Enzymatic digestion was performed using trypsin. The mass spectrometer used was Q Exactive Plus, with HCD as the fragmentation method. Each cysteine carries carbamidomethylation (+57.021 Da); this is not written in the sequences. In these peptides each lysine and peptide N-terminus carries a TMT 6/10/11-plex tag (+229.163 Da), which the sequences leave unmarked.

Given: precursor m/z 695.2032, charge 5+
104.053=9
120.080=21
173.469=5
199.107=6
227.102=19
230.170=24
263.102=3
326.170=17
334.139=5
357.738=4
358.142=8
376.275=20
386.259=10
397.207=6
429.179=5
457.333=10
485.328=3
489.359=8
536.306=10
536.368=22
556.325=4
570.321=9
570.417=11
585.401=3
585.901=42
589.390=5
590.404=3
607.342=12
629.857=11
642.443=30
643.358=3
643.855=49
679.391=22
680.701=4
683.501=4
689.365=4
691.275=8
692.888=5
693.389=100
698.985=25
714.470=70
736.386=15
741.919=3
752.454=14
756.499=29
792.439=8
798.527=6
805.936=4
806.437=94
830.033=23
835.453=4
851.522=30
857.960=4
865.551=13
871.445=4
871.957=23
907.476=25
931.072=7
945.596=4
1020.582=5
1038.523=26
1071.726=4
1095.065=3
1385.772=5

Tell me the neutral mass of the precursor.
Evaluating 5 × (m/z − 1.00728) gives 3470.980 Da.

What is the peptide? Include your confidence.
NSTGPRPSLFVPEMAFDLLVKPQIK
Est. probability: 99%

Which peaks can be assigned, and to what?
104.053 M immonium | 120.080 F immonium | 199.107 internal PE-CO | 227.102 internal PE | 230.170 cleaved tag | 263.102 internal FD | 326.170 internal VPE | 334.139 internal AFD | 357.738 y4++ | 358.142 internal PEM | 376.275 y1 | 429.179 internal PEMA | 457.333 internal VK | 489.359 y2 | 536.368 y5++ | 570.321 b9++ | 570.417 internal LVK | 585.901 y6++ | 642.443 y7++ | 643.855 b10++ | 683.501 internal LLVK | 691.275 internal PEMAFD | 693.389 b11++ | 698.985 y8++ | 714.470 y4 | 741.919 b12++ | 756.499 y9++ | 806.437 b13++ | 830.033 y10++ | 865.551 y11++ | 871.957 b14++ | 907.476 b15++ | 931.072 y12++ | 1038.523 b17++ | 1071.726 y5 | 1095.065 b18++ | 1385.772 b11

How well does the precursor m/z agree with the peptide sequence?
Taking 695.2059 as the calculated m/z, the error equals -3.9 ppm.

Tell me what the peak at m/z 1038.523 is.
m/z 1038.523 is identified as b17++, representing the first 17 residues (NSTGPRPSLFVPEMAFD), charge 2+.

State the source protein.
dynamin GTPase (CTHT_0059440, G0SER5, Chaetomium thermophilum), residues 399 to 423.

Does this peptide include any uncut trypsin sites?
No, none.